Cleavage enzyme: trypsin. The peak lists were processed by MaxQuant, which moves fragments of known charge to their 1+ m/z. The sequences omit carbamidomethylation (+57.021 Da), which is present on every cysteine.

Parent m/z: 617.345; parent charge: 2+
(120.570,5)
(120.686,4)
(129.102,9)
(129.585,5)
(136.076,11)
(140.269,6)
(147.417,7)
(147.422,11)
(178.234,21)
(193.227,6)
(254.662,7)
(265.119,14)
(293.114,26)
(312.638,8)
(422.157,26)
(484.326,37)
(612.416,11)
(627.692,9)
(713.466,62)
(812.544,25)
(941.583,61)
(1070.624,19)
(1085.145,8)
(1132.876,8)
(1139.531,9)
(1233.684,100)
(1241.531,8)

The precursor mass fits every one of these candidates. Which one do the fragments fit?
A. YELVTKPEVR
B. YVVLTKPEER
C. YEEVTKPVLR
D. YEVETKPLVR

YEEVTKPVLR, listed as C. Counting the matched b and y ions gives 3 for A, 1 for B, 8 for C and 6 for D.

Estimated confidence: 99%
What each peak is: y4 at 484.326, y5 at 612.416, y6 at 713.466, y7 at 812.544, y8 at 941.583, y9 at 1070.624, b2 at 293.114, b3 at 422.157, a2 at 265.119, prec at 1233.684, imm Y at 136.076